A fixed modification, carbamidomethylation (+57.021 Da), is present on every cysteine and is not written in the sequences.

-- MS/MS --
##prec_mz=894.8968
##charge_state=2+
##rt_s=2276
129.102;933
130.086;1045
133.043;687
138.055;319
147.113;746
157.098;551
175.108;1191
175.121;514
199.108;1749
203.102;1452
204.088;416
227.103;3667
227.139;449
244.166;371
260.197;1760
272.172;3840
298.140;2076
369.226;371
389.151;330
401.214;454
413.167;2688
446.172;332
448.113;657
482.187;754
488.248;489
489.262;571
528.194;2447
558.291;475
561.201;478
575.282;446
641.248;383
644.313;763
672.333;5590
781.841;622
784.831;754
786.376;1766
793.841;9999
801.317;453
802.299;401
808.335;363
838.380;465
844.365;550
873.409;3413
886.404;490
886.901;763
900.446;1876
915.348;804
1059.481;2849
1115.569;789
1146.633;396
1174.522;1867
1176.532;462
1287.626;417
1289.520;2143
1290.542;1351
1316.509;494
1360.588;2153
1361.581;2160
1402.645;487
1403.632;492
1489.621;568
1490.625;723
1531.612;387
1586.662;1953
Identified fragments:
175.121 y1 +R
272.172 y2 +P
401.214 y3 +E
488.248 y4 +S
575.282 y5 +S
672.333 y6 +P
786.376 y7 +N
873.409 y8 +S
1059.481 y9 +W
1174.522 y10 +D
1289.520 y11 +D
1360.588 y12 +A
1489.621 y13 +E
1586.662 y14 +P
793.841 y14(2+)
844.365 y15(2+) +T
203.102 b2 +TT
784.831 y14-18(2+)
175.108 a2
199.108 int(TP)
227.103 int(PE)
298.140 int(PEA)
413.167 int(PEAD)
528.194 int(PEADD)
1361.581 y12 M+1
1490.625 y13 M+1
Interpretation: TTPEADDWSNPSSEPR
Est. probability: 99%
Alternative assignments: none found
Modified residues: none | Elemental formula: C74H109N21O31 | Calculated mass: 1787.7598 Da | Mass error: +10.7 ppm | Matched intensity: 71% | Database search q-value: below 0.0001 | Species: Mus musculus | Observed mass: 1787.779 Da | Residues the ladder does not order: none

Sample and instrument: The sample was obtained from Mus musculus. Sample conditions: material: brain tryptic digest; dose: 100 ng peptide injected. Digested with trypsin. Data were collected with HCD fragmentation on Q Exactive.